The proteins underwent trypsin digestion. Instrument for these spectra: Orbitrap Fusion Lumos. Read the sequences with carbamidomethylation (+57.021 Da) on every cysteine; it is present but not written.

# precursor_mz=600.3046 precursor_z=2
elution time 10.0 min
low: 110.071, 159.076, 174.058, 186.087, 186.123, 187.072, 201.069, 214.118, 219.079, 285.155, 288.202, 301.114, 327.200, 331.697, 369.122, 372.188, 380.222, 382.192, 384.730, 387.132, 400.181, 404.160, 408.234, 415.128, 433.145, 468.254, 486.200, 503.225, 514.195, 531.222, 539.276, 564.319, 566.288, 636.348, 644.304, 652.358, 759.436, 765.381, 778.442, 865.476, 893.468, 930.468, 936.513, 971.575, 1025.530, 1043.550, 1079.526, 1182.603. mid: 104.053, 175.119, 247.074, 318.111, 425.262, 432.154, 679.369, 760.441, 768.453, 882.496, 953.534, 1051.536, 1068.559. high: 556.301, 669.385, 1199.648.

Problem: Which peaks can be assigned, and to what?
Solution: Imm-M (104.053), Imm-H (110.071), internal DA-CO (159.076), y1 (175.119), internal AN (186.087), internal NV-CO (186.123), internal DA (187.072), internal NV (214.118), a2 (219.079), b2 (247.074), internal ANV (285.155), y2 (288.202), internal DAN (301.114), b3 (318.111), internal NVL (327.200), internal LMH (382.192), y6(2+) (384.730), internal DANV (400.181), a4 (404.160), y3-NH3 (408.234), b4-NH3 (415.128), y3 (425.262), b4 (432.154), a5 (503.225), b5-NH3 (514.195), b5 (531.222), y4-NH3 (539.276), y4 (556.301), b6 (644.304), y5-NH3 (652.358), y5 (669.385), y6 (768.453), y7-NH3 (865.476), y7 (882.496), y8-NH3 (936.513), y8 (953.534), y9-NH3 (1051.536), y9 (1068.559)

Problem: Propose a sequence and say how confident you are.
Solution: MDANVLMHLR
Confidence: almost certain
Competing matches: none

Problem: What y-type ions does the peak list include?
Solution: y1, y2, y3, y4, y5, y6, y7, y8 and y9.

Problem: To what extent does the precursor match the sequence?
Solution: The computed m/z is 600.3048; the error is therefore -0.4 ppm.

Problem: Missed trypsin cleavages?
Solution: None were missed.

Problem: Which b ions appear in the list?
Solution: b2, b3, b4, b5 and b6.